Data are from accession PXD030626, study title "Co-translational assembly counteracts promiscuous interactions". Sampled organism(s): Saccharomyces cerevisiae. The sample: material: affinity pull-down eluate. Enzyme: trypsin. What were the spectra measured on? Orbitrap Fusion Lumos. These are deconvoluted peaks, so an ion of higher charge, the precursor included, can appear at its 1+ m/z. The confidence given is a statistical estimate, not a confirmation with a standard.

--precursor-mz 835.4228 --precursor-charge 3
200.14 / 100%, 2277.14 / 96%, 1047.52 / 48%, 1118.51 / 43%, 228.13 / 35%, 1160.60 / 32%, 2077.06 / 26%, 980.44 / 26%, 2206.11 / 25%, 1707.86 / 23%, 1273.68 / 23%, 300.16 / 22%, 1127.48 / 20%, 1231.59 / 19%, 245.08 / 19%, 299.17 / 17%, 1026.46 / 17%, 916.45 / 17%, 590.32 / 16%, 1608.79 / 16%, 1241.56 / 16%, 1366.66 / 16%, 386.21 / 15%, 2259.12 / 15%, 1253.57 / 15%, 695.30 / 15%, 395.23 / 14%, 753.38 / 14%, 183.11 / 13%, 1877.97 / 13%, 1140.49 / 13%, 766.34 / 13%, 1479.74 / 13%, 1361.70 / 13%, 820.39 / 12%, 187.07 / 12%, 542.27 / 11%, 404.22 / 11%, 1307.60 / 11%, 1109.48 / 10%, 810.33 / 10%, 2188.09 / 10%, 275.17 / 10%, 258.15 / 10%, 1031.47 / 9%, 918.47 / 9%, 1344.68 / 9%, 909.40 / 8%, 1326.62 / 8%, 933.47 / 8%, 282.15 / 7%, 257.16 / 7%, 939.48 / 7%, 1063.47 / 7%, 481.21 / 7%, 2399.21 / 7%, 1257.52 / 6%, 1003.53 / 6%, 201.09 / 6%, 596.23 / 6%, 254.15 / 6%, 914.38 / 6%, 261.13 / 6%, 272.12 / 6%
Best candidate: NIAEAQGIVELLLSDYYSVEQK and a sodium ion in place of a proton (+21.982 Da), position not fixed by the fragments [fairly high, 90%]
Protein's organism: Saccharomyces cerevisiae
Fragment annotation: a2+ at 200.14; AE internal at 201.09; b2+ at 228.13; y2-H2O+ at 257.16; y2-NH3+ at 258.15; AEA internal at 272.12; y2+ at 275.17; b3-NH3+ at 282.15; b3+ at 299.17; y3-H2O+ at 386.21; y3+ at 404.22; y5+ at 590.32; y6+ at 753.38; y7+ at 916.45; y16++ at 939.48; y8+ at 1031.47; b10+ at 1047.52; y9+ at 1118.51; b11+ at 1160.60; y10+ at 1231.59; b12+ at 1273.68; y11+ at 1344.68; y13+ at 1608.79; y14+ at 1707.86; y16+ at 1877.97; y18+ at 2077.06; y19-H2O+ at 2188.09; y19+ at 2206.11; y20-H2O+ at 2259.12; y20+ at 2277.14